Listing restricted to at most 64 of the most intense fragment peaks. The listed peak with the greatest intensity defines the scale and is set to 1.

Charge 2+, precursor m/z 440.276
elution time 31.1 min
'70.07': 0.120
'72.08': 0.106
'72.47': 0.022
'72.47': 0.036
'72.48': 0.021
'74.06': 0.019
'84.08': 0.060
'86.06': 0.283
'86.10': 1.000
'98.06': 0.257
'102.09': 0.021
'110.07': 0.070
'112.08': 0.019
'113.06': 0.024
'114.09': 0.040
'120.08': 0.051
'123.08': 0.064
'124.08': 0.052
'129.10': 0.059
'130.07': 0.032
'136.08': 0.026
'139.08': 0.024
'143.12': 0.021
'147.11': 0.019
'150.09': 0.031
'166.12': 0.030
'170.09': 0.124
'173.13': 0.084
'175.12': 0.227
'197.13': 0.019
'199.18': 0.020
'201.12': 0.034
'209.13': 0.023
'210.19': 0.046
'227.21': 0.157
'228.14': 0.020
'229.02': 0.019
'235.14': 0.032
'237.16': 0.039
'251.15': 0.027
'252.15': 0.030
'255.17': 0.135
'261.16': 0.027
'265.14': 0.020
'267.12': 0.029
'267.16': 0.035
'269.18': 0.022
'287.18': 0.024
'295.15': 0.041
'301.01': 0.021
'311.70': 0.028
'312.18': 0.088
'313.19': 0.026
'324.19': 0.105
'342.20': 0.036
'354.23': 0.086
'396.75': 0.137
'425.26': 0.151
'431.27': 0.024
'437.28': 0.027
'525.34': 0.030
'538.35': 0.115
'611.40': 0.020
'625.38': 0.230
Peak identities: y1 +R = 175.12, y2 +H = 312.18, y3 +I = 425.26, y4 +L = 538.35, y5 +S = 625.38, b2 +(+27.99)-IL = 255.17, b3 +S = 342.20, y2-NH3 = 295.15, y4-NH3^2+ = 261.16, b2-H2O = 237.16, b3-H2O = 324.19, b4-H2O = 437.28, a1 = 114.09, prec-H2O^2+ = 431.27, int(LS-CO) = 173.13, int(LS) = 201.12, int(IH) = 251.15, imm(L/I) = 86.10, imm(H) = 110.07
Peptide: (+27.99)-ILSLIHR
Assignment confidence: 85%
Other possibilities: none of these (15%)
PTMs: formylation on the N-terminus; Theoretical neutral mass: 878.5338 Da; Bond coverage: 5 of 6; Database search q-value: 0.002; Organism: Nitrospira moscoviensis; Observed mass: 878.537 Da; Stretches of unproven order: I1-L2

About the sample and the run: The sample derives from Nitrospira moscoviensis. Conditions of this sample: strain: M-1; genome: NZ_CP011801.1; material: cells; medium: NOB mineral salts medium with nitrite; setting: membrane bioreactor, steady state; extract: membrane protein fraction (DDM solubilised). The protease used was trypsin. The experiment used Q Exactive as its mass spectrometer.